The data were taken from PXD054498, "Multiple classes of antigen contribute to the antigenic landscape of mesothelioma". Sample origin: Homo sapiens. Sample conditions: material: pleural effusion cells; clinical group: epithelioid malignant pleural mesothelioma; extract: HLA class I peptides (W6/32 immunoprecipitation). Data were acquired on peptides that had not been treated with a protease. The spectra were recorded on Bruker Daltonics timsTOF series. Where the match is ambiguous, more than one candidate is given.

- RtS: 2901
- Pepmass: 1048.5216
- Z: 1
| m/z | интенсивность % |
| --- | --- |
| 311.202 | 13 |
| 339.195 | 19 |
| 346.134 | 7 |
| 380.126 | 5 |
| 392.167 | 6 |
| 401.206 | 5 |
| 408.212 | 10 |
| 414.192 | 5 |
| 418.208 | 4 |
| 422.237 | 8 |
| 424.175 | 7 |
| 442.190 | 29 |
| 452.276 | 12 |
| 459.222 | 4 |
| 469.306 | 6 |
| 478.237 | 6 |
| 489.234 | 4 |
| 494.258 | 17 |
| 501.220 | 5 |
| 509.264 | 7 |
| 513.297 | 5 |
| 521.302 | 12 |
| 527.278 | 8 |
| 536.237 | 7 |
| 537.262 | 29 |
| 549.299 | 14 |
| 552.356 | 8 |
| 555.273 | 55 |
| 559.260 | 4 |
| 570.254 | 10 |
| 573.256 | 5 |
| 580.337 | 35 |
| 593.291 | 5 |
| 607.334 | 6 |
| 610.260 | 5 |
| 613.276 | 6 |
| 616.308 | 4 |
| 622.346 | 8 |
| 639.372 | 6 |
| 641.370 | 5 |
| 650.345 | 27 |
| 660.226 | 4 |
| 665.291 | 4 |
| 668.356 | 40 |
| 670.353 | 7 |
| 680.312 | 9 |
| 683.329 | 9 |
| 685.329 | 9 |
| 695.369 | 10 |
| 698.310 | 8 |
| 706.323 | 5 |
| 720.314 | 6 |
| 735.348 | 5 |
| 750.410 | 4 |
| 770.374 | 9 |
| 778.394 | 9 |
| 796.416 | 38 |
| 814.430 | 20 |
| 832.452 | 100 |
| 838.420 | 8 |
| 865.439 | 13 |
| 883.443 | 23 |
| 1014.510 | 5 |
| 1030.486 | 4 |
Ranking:
- DTPGAILQSF 0.99
Mods: none
Theoretical neutral mass: 1047.5237 Da
Explained intensity: 62%
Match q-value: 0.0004
Protein match: Phosphatidylinositol 4,5-bisphosphate 3-kinase catalytic subunit gamma isoform (PIK3CG, P48736)
Position in protein: 239-248
Organism: Homo sapiens
Observed mass: 1047.514 Da
Order not fixed by the main ion series: D1-T2, P3-A5
Fragment annotation: y4+ 494.258; y5+ 607.334; y8+ 832.452; b5+ 442.190; b6+ 555.273; b7+ 668.356; b8+ 796.416; b9+ 883.443; y8-H2O+ 814.430; b5-H2O+ 424.175; b6-H2O+ 537.262; b7-H2O+ 650.345; b8-H2O+ 778.394; b9-H2O+ 865.439; a5+ 414.192; a6+ 527.278; internal PGAI 339.195; internal PGAIL 452.276; internal PGAILQ 580.337